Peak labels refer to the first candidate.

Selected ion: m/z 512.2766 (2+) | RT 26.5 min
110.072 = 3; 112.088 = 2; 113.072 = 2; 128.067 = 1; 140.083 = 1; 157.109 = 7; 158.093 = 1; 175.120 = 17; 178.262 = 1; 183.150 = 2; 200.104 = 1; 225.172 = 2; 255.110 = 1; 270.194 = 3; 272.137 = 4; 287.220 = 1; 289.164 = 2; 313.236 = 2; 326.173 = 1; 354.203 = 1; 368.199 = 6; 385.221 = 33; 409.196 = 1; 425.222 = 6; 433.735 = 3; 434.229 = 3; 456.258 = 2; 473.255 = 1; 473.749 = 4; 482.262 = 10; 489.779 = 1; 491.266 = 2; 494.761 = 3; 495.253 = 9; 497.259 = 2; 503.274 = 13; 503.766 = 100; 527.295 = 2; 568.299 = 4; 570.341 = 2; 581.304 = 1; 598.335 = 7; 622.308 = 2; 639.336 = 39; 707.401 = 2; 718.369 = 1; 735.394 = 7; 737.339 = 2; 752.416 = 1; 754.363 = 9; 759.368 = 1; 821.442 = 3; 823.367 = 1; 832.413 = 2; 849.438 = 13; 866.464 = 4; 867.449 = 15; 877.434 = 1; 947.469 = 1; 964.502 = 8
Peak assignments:
y1 175.120
y2 289.164
y4 497.259
y5 568.299
y6 639.336
y7 754.363
y8 867.449
y8++ 434.229
b2 270.194
b3 385.221
b4 456.258
b5 527.295
b6 598.335
b7 735.394
b7++ 368.199
b8 849.438
b8++ 425.222
y1-H2O 157.109
y1-NH3 158.093
y2-NH3 272.137
y3-NH3 409.196
y6-NH3 622.308
y7-NH3 737.339
b6-NH3 581.304
b7-NH3 718.369
b8-NH3 832.413
a6 570.341
a7 707.401
a8 821.442
precursor-H2O++ 503.274
precursor-NH3++ 503.766
immonium H 110.072
immonium R-NH3 112.088
Best candidate: RLDAAAHNR
Probability correct: 99%
Modifications: none
Precursor mass error: +1.6 ppm
Matched intensity: 82%
Bonds covered: 8 of 8
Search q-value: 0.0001
Protein: Exopolysaccharide polymerization protein (pssK, Q2K5A5)
Location: 247-255
Organism: Rhizobium etli
Order taken from the database: none

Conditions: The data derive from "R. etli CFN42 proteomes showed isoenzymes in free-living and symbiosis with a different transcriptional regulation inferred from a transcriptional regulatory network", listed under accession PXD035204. Sample organism: Rhizobium etli CFN 42. Digested with trypsin. For these measurements the instrument was LTQ and fragmentation was done by HCD.